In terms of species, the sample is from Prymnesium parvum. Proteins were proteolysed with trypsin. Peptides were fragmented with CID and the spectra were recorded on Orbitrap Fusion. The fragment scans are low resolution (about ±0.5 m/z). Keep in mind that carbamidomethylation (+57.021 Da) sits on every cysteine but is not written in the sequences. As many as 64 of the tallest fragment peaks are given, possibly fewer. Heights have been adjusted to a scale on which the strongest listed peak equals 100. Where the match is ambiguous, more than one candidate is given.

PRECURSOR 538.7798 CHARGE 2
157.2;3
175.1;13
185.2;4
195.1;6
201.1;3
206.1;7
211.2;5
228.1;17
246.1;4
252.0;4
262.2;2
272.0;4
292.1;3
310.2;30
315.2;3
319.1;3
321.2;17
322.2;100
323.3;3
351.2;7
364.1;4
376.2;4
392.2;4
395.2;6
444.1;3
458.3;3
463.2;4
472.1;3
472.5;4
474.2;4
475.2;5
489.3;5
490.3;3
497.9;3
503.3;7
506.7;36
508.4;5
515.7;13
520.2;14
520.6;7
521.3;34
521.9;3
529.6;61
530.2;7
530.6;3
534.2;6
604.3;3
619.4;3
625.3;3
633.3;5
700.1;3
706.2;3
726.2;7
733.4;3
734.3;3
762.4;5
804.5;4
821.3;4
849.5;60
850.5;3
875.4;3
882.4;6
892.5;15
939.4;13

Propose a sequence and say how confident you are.
VQSEVASSAAK, high, 99%

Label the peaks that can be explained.
529.6 precursor-H2O++; 849.5 y9; 228.1 b2; 534.2 y6; 211.2 b2-NH3; 762.4 y8; 633.3 y7; 376.2 y4; 463.2 y5; 850.5 y9 iso1; 315.2 b3; 444.1 b4; 201.1 y2-NH3